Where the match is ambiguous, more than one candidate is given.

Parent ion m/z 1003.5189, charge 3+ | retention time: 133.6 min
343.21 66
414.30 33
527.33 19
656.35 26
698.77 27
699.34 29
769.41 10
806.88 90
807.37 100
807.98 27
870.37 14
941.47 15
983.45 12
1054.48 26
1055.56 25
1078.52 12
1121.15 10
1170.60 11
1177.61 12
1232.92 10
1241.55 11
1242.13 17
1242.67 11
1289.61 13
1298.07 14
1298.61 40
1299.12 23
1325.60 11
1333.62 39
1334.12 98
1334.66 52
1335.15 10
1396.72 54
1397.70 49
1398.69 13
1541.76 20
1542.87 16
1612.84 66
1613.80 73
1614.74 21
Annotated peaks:
  343.21 y(3)
  414.30 y(4)
  527.33 y(5)
  656.35 y(6)
  699.34 y(14)^2
  769.41 y(7)
  807.37 b(13)^2
  941.47 b(7)
  1241.55 b(22)^2
  1242.67 y(12)
  1289.61 b(23)-18^2 or b(23)-17^2
  1298.61 b(23)^2
  1334.12 b(24)^2
  1396.72 y(14)
  1397.70 y(14) isotope
  1541.76 b(12)
  1542.87 b(12) isotope
  1612.84 b(13)
  1613.80 b(13) isotope
Potential peptides:
  (+304.21)-GAGPQLLEELDNAPGSDAAELELAPAR (very likely, 90%)
PTMs: a TMTpro tag on the N-terminus
Elemental formula: C123[13C]7H211N33[15N]2O46
Calculated monoisotopic mass: 3007.5423 Da
Error: -2.5 ppm
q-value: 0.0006
Protein's organism: Homo sapiens
Neutral mass: 3007.535 Da

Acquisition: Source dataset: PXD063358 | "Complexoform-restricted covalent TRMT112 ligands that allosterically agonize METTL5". The sample under study is from Homo sapiens. Recorded for this sample: strain: Ramos; material: cells; extract: streptavidin enrichment of probe-labelled proteins (protein-directed ABPP); method: TMT multiplex, MS3, Orbitrap; multiplexed conditions: DMSO or competitors FWG-1A, FWG-1B, FWG-2A, FWG-2B (50 µM, 3 h) followed by alkyne probes FWG-3A, FWG-3B, FWG-4A, FWG-4B (10 µM, 1 h); fraction: 04. Proteolytic enzyme: trypsin. The method of fragmentation was CID. Fragment m/z values are accurate only to about 0.5.